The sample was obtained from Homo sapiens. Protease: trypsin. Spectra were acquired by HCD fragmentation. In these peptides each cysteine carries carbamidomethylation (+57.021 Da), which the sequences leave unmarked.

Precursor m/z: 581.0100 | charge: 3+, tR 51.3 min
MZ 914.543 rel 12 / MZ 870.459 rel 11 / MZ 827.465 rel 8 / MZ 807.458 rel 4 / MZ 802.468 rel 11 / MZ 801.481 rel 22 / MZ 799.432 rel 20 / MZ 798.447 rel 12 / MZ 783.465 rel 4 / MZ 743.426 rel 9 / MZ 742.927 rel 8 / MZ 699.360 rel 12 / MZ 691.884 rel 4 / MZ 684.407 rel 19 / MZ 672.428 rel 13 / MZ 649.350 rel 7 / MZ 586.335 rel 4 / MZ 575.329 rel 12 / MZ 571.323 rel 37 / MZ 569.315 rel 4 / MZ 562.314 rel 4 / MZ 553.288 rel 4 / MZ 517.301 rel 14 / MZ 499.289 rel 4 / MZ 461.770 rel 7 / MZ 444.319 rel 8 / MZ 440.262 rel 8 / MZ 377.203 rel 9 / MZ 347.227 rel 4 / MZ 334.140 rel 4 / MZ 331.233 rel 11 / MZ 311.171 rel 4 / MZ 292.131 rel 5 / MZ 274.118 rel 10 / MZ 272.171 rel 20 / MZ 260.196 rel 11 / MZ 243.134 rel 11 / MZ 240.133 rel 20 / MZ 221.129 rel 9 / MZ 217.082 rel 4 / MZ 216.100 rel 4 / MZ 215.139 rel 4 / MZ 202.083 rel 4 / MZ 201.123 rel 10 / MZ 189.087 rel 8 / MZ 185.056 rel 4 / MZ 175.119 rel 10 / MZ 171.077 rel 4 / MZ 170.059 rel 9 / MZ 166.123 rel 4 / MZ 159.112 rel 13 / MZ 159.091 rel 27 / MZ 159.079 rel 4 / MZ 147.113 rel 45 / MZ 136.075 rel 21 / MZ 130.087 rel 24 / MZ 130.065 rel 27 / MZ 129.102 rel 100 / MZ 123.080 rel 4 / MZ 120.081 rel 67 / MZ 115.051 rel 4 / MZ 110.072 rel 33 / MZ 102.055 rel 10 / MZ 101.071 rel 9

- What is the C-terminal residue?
  Lysine, written K.

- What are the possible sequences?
  KQELAEKLEVEIAIK
Match confidence: confident, 99%

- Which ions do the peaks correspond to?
  147.113 [y1] | 260.196 [y2] | 331.233 [y3] | 166.123 [y3^2+] | 444.319 [y4] | 672.428 [y6] | 801.481 [y7] | 914.543 [y8] | 742.927 [y13^2+] | 499.289 [b4] | 699.360 [b6] | 827.465 [b7] | 649.350 [b11^2+] | 129.102 [y1-18] | 130.087 [y1-17] | 783.465 [y7-18] | 798.447 [y14-17^2+] | 240.133 [b2-17] | 120.081 [b2-18^2+] | 553.288 [b5-17] | 461.770 [b8-18^2+] | 575.329 [prec-17^3+] | 101.071 [Imm-Q] | 102.055 [Imm-E] | 743.426 [y13^2+ iso1]